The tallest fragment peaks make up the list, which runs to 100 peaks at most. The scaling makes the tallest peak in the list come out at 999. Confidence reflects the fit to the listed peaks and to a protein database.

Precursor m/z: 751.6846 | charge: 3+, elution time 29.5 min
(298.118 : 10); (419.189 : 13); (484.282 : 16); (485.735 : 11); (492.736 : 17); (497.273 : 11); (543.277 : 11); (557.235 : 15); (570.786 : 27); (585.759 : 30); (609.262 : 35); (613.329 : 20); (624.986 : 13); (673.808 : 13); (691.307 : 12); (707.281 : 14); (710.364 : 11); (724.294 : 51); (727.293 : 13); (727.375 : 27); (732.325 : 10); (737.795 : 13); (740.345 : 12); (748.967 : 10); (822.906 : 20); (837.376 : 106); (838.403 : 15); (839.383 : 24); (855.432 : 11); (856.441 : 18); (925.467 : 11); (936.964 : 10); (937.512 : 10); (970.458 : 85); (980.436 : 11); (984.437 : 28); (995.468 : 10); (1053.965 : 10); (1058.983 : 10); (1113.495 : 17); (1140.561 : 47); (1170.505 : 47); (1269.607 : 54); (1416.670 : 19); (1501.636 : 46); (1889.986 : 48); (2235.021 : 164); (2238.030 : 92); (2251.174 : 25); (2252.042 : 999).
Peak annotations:
mz,ion
484.282,y4
613.329,y5
727.375,y6
855.432,y7
970.458,y8
485.735,y8^2
1140.561,y10
570.786,y10^2
1269.607,y11
1416.670,y12
822.906,y14^2
936.964,y16^2
609.262,b5
724.294,b6
837.376,b7
419.189,b7^2
984.437,b8
1113.495,b9
1170.505,b10
585.759,b10^2
1053.965,b18^2
838.403,y7-NH3
691.307,b12-NH3^2
Sequence: HENEVDLFEGIDQNESIHK (confidence 99%)
Mods: none
Chemical formula: C96H145N27O36
Share of listed intensity explained: 30%
Backbone bonds with an ion: 13 of 18
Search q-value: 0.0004
Neutral mass: 2252.032 Da

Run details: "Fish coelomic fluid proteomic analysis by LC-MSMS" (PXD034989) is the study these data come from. Experimental condition: organism: Oncorhynchus mykiss. Proteolysis was carried out with trypsin. The instrument used was timsTOF Pro.